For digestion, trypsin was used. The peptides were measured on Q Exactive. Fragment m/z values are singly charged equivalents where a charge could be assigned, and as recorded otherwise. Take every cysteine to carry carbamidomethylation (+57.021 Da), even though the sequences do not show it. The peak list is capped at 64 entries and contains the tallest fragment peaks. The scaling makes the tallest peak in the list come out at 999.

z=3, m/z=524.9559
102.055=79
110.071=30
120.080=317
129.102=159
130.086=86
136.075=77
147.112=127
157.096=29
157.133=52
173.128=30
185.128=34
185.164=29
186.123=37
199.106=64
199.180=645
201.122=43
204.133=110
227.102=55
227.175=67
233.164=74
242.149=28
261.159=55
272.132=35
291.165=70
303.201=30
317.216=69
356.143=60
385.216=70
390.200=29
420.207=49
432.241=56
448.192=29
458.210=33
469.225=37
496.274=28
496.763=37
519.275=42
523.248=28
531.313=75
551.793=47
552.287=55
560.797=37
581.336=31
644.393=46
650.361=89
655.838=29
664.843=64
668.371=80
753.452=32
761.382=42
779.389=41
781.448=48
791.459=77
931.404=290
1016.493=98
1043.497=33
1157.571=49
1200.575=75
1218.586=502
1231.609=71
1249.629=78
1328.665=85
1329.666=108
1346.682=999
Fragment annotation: 147.112 = y1 | 204.133 = y2 | 303.201 = y3 | 779.389 = y7 | 390.200 = y7^2 | 496.274 = y9^2 | 560.797 = y10^2 | 1249.629 = y11 | 1346.682 = y12 | 227.175 = b2 | 1157.571 = b10 | 129.102 = y1-H2O | 130.086 = y1-NH3 | 186.123 = y2-H2O | 761.382 = y7-H2O | 551.793 = y10-H2O^2 | 552.287 = y10-NH3^2 | 1231.609 = y11-H2O | 1328.665 = y12-H2O | 1329.666 = y12-NH3 | 664.843 = y12-H2O^2 | 199.180 = a2 | 519.275 = precursor-NH3^3 | 157.096 = internal-VG | 199.106 = internal-PE-CO | 227.102 = internal-PE | 356.143 = internal-PEE | 469.225 = internal-IPEE | 102.055 = immonium E
ID: LIPEELVPVEIVGK and a calcium ion in place of two protons (+37.947 Da), position not fixed by the fragments (0.90)